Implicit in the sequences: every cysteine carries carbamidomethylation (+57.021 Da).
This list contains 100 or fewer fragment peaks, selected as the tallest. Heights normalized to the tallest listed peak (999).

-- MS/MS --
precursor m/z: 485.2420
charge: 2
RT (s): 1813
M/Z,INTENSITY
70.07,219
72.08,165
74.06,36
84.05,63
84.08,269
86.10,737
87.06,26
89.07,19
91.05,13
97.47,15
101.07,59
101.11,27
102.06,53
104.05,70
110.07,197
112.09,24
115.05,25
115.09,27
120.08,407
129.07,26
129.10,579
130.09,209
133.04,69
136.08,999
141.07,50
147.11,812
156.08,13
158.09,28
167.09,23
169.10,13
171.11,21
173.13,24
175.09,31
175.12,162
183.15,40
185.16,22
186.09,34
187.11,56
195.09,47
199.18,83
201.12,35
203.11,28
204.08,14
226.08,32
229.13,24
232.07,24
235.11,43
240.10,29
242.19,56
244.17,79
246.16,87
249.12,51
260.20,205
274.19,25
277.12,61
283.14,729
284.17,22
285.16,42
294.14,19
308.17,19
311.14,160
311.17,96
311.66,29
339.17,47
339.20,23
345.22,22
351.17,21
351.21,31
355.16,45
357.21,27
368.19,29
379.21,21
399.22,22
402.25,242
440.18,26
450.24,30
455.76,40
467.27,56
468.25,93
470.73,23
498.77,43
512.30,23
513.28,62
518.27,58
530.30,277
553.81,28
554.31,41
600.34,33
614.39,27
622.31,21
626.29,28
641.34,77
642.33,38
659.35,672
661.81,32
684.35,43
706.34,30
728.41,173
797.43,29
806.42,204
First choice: YFEQGVAR, 99%
Mods: none | Molecular formula: C44H64N12O13 | Calculated mass: 968.4716 Da | Intensity explained: 46%
Fragment ions: 175.12 (y1+); 246.16 (y2+); 345.22 (y3+); 402.25 (y4+); 530.30 (y5+); 659.35 (y6+); 806.42 (y7+); 311.14 (b2+); 440.18 (b3+); 158.09 (y1-NH3+); 229.13 (y2-NH3+); 513.28 (y5-NH3+); 641.34 (y6-H2O+); 642.33 (y6-NH3+); 283.14 (a2+); 171.11 (internal-VA); 186.09 (internal-QG); 249.12 (internal-FE-CO); 277.12 (internal-FE); 285.16 (internal-QGV); 72.08 (V immonium); 84.05 (E-H2O immonium); 101.07 (Q immonium); 102.06 (E immonium); 112.09 (R-NH3 immonium); 120.08 (F immonium); 136.08 (Y immonium)

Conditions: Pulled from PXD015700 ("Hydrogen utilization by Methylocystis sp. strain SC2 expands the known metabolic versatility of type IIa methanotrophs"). The sample derives from Methylocystis hydrogenophila. Sample conditions: strain: SC2; material: cells. Proteins were proteolysed with trypsin. Measurements were performed with Q Exactive as the instrument.